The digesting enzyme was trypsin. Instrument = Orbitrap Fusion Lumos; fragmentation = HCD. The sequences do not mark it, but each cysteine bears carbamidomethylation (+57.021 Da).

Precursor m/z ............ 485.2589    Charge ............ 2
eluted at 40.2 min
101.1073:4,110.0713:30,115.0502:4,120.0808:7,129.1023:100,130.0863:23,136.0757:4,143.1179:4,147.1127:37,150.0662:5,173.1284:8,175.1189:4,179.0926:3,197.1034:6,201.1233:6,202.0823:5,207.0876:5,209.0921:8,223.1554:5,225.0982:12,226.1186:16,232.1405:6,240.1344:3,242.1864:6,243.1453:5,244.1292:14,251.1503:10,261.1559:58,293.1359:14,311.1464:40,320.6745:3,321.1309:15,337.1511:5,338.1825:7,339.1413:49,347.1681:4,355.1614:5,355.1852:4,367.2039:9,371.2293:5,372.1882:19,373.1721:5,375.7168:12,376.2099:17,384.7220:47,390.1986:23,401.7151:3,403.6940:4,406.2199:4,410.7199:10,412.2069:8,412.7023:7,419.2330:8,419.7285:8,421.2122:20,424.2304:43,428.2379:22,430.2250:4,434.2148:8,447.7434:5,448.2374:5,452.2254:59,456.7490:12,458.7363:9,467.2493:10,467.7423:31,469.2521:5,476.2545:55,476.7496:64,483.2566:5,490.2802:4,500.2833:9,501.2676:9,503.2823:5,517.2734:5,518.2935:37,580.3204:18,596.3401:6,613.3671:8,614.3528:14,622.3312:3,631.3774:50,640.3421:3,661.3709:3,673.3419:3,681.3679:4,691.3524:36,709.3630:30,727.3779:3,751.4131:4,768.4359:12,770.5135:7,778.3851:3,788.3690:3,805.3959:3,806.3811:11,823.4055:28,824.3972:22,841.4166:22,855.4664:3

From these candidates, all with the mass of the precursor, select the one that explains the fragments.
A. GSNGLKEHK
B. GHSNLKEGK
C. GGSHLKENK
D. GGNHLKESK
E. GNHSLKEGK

Option C: GGSHLKENK.

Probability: 0.99
Marked peaks:
mz,ion
101.1073,immonium K
110.0713,immonium H
115.0502,b2
129.1023,y1-H2O
130.0863,y1-NH3
147.1127,y1
197.1034,internal SH-CO
202.0823,b3
207.0876,internal SH-H2O
223.1554,internal HL-CO
225.0982,internal SH
242.1864,internal LK
243.1453,y2-H2O
244.1292,y2-NH3
251.1503,internal HL
261.1559,y2
311.1464,a4
321.1309,b4-H2O
338.1825,internal SHL
339.1413,b4
355.1852,b7^2
371.2293,internal LKE
372.1882,y3-H2O
373.1721,y3-NH3
375.7168,y6-H2O^2
376.2099,y6-NH3^2
384.7220,y6^2
390.1986,y3
403.6940,b8-NH3^2
412.2069,b8^2
419.2330,y7-H2O^2
419.7285,y7-NH3^2
424.2304,a5
428.2379,y7^2
434.2148,b5-H2O
447.7434,y8-H2O^2
448.2374,y8-NH3^2
452.2254,b5
456.7490,y8^2
476.2545,parent-H2O^2
476.7496,parent-NH3^2
500.2833,y4-H2O
501.2676,y4-NH3
518.2935,y4
580.3204,b6
613.3671,y5-H2O
614.3528,y5-NH3
631.3774,y5
681.3679,a7
691.3524,b7-H2O
709.3630,b7
751.4131,y6-NH3
768.4359,y6
805.3959,b8-H2O
806.3811,b8-NH3
823.4055,b8
855.4664,y7